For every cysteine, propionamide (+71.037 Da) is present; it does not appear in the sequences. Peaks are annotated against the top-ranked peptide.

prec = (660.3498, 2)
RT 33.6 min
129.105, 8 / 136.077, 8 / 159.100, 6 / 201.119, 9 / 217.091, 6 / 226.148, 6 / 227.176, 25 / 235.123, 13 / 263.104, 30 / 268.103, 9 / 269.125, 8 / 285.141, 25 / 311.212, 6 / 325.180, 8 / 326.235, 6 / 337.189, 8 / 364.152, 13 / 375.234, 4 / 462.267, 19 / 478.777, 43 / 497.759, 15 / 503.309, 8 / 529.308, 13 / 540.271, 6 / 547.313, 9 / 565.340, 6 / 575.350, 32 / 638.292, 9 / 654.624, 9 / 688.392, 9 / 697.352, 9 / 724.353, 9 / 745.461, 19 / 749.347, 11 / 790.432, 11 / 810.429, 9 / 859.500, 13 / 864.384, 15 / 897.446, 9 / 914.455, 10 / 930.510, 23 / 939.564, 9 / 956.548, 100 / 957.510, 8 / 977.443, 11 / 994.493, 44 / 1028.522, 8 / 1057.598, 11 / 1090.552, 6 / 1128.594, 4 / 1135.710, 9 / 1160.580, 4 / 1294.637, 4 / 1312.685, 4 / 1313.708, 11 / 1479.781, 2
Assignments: 375.234 -> y3 +SIR | 462.267 -> y4 +S | 575.350 -> y5 +I | 745.461 -> y7 +GI | 859.500 -> y8 +N | 956.548 -> y9 +P | 478.777 -> y9 2+ | 1057.598 -> y10 +T | 529.308 -> y10 2+ | 263.104 -> b2 +DF | 364.152 -> b3 +T | 269.125 -> int(PNG)
Putative IDs:
1. DFTPNGIISSIR (0.99)
Chemical formula: C58H94N16O19
Cleavages seen: 7 of 11
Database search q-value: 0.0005
From protein: ATP synthase membrane subunit f (atp5mf, A0A8C4EBE8)
Location: 29-40
Residues the ladder does not order: D1-F2, G6-I7, S10-R12

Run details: The origin of the sample is Dicentrarchus labrax. The study tests how high pressure processing (600 MPa, 25 °C, 5 min) affects the quality and shelf life of European sea bass fillets stored at 2 °C, compared with unprocessed control fillets. Label-free SWATH-MS proteomics was run on pooled myofibrillar and sarcoplasmic protein extracts from control and processed fillets after short-term and long-term storage. Experimental condition: run type: pooled QC. The digest was prepared with trypsin. Run on TripleTOF 5600.